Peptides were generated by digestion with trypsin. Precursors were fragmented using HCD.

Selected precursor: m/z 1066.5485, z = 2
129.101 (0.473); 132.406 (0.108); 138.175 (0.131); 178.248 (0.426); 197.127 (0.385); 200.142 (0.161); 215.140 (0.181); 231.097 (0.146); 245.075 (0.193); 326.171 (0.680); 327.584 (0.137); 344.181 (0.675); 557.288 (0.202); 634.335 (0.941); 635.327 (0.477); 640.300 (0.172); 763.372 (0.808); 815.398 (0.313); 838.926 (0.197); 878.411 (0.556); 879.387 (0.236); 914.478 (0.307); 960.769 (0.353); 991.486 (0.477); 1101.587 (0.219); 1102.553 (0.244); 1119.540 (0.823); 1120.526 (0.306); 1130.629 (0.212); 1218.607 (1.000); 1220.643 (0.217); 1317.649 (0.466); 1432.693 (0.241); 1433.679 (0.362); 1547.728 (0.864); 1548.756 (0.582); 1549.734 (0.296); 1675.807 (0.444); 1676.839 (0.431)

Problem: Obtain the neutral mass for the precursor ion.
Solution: Mass (neutral) 2131.082 Da, computed as (m/z − 1.00728) × 2.

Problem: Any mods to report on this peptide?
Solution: Nope.

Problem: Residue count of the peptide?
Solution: The peptide has 18 residues.

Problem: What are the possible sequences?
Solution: {"LTEIKDDVVQLDEPQFSR": "99%"}

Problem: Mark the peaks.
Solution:
| m/z | ion |
|---|---|
| 1218.607 | y10 |
| 634.335 | y5 |
| 1547.728 | y13 |
| 1119.540 | y9 |
| 763.372 | y6 |
| 326.171 | b3-18 |
| 344.181 | b3 |
| 878.411 | y7 |
| 991.486 | y8 |
| 1675.807 | y14 |
| 197.127 | b2-18 |
| 914.478 | b8 |
| 1432.693 | y12 |
| 245.075 | internal-DE |
| 215.140 | b2 |
| 231.097 | internal-TE |

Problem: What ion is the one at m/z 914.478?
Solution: The peak at m/z 914.478 is b8: the first 8 residues (LTEIKDDV), charge 1+.

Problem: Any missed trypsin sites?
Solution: The enzyme failed to cut after K5, giving a count of 1.

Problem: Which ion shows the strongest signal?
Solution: The signal at m/z 1218.607 corresponds to y10, namely the last 10 residues (VQLDEPQFSR), charge 1+.